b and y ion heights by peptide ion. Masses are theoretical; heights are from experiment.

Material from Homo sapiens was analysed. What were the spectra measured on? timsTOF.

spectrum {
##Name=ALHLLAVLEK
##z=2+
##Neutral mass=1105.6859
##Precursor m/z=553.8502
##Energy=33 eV
276.155 = 366 <y2>; 322.187 = 923 <b3>; 389.239 = 694 <y3>; 435.271 = 999 <b4>; 488.308 = 732 <y4>; 548.355 = 618 <b5>
559.345 = 595 <y5>; 619.393 = 420 <b6>; 672.429 = 930 <y6>; 718.461 = 625 <b7>; 785.513 = 519 <y7>; 831.545 = 320 <b8>
922.572 = 557 <y8>; 1035.656 = 145 <y9>
}

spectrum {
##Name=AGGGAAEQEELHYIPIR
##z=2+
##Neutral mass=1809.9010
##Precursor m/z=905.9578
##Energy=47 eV
385.256 = 530 <y3>; 498.340 = 663 <y4>; 514.226 = 760 <b7>; 661.403 = 548 <y5>; 771.327 = 707 <b9>; 798.462 = 999 <y6>
900.369 = 354 <b10>; 911.546 = 619 <y7>; 1013.453 = 486 <b11>; 1040.589 = 513 <y8>; 1150.512 = 566 <b12>; 1169.631 = 265 <y9>
1297.690 = 186 <y10>; 1426.733 = 513 <y11>; 1497.770 = 283 <y12>
}

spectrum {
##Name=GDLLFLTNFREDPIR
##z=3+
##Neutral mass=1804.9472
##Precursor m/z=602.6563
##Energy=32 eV
385.256 = 411 <y3>; 399.224 = 553 <b4>; 466.751 = 369 <y7++>; 523.773 = 992 <y8++>; 546.292 = 475 <b5>; 574.296 = 460 <y9++>
630.838 = 999 <y10++>; 704.373 = 794 <y11++>; 760.915 = 716 <y12++>
}

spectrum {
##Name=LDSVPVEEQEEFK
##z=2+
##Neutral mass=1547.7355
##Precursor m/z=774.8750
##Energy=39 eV
229.118 = 255 <b2>; 294.181 = 523 <y2>; 316.150 = 562 <b3>; 415.219 = 351 <b4>; 423.224 = 408 <y3>; 552.266 = 322 <y4>
680.325 = 279 <y5>; 809.368 = 629 <y6>; 938.410 = 480 <y7>; 997.484 = 274 <b9>; 1037.479 = 437 <y8>; 1134.531 = 999 <y9>
1320.632 = 365 <y11>; 1435.659 = 106 <y12>
}

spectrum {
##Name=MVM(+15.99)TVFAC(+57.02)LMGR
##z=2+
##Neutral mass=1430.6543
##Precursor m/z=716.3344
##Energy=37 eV
231.116 = 999 <b2>; 578.268 = 419 <b5>; 707.333 = 765 <y6>; 796.373 = 679 <b7>; 854.401 = 974 <y7>; 953.470 = 679 <y8>
1054.517 = 469 <y9>
}

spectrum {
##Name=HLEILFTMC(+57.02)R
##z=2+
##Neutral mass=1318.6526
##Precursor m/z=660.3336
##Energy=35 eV
380.193 = 663 <b3>; 466.190 = 75 <y3>; 493.277 = 455 <b4>; 567.238 = 75 <y4>; 606.361 = 425 <b5>; 714.306 = 440 <y5>
753.429 = 403 <b6>; 827.390 = 440 <y6>; 940.474 = 999 <y7>; 1069.517 = 403 <y8>; 1182.601 = 388 <y9>
}

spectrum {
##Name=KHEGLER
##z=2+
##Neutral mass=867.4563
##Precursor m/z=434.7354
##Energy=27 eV
304.162 = 276 <y2>; 395.204 = 262 <b3>; 417.246 = 242 <y3>; 474.267 = 87 <y4>; 603.310 = 999 <y5>; 740.369 = 480 <y6>
}

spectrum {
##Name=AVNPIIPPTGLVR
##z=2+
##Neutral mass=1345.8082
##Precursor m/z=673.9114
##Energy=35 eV
495.293 = 583 <b5>; 608.377 = 398 <b6>; 642.393 = 999 <y6>; 739.446 = 999 <y7>; 802.482 = 212 <b8>; 852.530 = 769 <y8>
965.614 = 973 <y9>; 1062.667 = 672 <y10>
}

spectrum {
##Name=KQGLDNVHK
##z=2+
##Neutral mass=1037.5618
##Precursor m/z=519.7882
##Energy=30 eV
284.172 = 805 <y2>; 497.283 = 823 <y4>; 542.293 = 731 <b5>; 612.310 = 574 <y5>; 656.336 = 694 <b6>; 725.394 = 564 <y6>
755.405 = 999 <b7>; 782.416 = 934 <y7>; 892.464 = 583 <b8>; 910.474 = 703 <y8>
}

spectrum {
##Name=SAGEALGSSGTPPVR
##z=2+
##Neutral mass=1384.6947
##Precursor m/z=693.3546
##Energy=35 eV
345.140 = 575 <b4>; 416.178 = 575 <b5>; 468.293 = 464 <y4>; 529.262 = 969 <b6>; 626.362 = 474 <y6>; 713.394 = 464 <y7>
800.426 = 888 <y8>; 857.448 = 999 <y9>; 970.532 = 192 <y10>; 1015.469 = 252 <b12>; 1041.569 = 333 <y11>
}

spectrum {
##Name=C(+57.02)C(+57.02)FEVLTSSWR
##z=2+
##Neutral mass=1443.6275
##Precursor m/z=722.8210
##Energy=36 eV
321.069 = 391 <b2>; 361.198 = 433 <y2>; 448.230 = 162 <y3>; 468.137 = 391 <b3>; 535.262 = 258 <y4>; 597.180 = 674 <b4>
636.310 = 749 <y5>; 696.248 = 999 <b5>; 749.394 = 554 <y6>; 809.332 = 158 <b6>; 848.462 = 333 <y7>; 977.505 = 204 <y8>
1124.573 = 296 <y9>; 1284.604 = 175 <y10>
}

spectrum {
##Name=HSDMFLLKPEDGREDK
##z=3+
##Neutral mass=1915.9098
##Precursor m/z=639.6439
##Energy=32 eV
473.217 = 791 <y8++>; 604.305 = 732 <y5>; 618.234 = 435 <b5>; 657.313 = 999 <b11++>; 731.318 = 287 <b6>; 844.402 = 870 <b7>
848.374 = 514 <y7>; 945.427 = 583 <y8>; 1073.522 = 583 <y9>
}